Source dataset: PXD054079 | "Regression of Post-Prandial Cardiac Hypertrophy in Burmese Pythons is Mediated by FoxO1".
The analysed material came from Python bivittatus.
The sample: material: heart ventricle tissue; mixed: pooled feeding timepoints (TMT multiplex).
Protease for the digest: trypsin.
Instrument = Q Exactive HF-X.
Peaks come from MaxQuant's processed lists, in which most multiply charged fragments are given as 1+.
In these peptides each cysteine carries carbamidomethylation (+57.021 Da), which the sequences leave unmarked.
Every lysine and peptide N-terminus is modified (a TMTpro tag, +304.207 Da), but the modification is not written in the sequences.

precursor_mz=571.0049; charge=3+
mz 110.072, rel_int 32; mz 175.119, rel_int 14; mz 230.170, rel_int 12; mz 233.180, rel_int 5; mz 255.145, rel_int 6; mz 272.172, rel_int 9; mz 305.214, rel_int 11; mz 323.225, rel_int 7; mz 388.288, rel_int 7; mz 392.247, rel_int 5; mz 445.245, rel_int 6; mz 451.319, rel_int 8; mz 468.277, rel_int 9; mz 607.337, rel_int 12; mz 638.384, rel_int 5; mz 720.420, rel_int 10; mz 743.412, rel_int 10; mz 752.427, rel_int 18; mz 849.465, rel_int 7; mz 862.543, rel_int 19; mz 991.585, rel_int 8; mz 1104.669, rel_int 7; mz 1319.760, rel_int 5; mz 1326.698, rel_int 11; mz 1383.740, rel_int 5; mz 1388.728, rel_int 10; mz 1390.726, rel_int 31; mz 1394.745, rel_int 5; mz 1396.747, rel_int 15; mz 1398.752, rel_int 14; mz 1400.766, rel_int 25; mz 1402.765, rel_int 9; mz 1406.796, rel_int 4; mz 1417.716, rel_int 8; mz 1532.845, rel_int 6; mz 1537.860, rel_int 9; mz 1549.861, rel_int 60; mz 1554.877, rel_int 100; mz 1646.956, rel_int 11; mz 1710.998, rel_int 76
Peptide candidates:
1. SSQLEASKPR (secure)
Modified residues: only the fixed ones
Elemental formula: C61[13C]14H129N17[15N]4O23
Mass error: +0.4 ppm
Bond coverage: 6 of 9
Protein match: Docking protein 1 (DOK1, A0A9F5J449)
Location: 474-483
Fragment ions:
| m/z | ion |
|---|---|
| 1710.998 | prec |
| 862.543 | y5 |
| 175.119 | y1 |
| 607.337 | b3 |
| 305.214 | whole tag |
| 720.420 | b4 |
| 272.172 | y2 |
| 991.585 | y6 |
| 1104.669 | y7 |
| 849.465 | b5 |
| 255.145 | y2-NH3 |
| 392.247 | b1 |
| 1319.760 | y9 |